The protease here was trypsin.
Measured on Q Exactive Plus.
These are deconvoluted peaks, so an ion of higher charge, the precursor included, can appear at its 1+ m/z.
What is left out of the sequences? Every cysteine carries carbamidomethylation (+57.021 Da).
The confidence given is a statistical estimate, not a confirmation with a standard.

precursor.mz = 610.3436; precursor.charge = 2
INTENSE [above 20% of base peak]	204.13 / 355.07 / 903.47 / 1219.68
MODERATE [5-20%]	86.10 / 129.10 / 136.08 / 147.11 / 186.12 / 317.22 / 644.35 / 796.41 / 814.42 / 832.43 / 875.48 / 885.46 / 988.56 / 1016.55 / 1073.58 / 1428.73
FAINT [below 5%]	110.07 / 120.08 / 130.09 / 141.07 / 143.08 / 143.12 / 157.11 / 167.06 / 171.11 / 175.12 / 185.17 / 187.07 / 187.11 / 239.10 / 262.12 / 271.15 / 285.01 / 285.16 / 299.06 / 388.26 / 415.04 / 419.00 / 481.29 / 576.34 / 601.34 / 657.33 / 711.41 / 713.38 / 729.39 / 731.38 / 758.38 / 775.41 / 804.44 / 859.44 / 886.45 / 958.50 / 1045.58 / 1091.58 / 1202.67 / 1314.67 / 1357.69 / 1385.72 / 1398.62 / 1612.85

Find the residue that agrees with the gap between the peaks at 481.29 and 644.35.
The difference is 163.06, which corresponds to tyrosine (Y), residue mass 163.06.

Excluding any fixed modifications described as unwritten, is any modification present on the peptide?
No, none to report.

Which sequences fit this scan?
RNPLYSTAIGK
Confidence: confident, 99%

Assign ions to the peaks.
86.10 -> immonium L/I | 129.10 -> y1-H2O | 130.09 -> y1-NH3 | 136.08 -> immonium Y | 143.12 -> int(IG-CO) | 147.11 -> y1 | 171.11 -> int(IG) | 186.12 -> y2-H2O | 187.11 -> y2-NH3 | 204.13 -> y2 | 271.15 -> b2 | 317.22 -> y3 | 388.26 -> y4 | 481.29 -> b4 | 576.34 -> y6 | 601.34 -> precursor-H2O^2 | 644.35 -> b5 | 713.38 -> b6-H2O | 731.38 -> b6 | 804.44 -> a7 | 814.42 -> b7-H2O | 832.43 -> b7 | 875.48 -> a8 | 885.46 -> b8-H2O | 886.45 -> b8-NH3 | 903.47 -> b8 | 988.56 -> a9 | 1016.55 -> b9 | 1045.58 -> a10 | 1073.58 -> b10 | 1219.68 -> precursor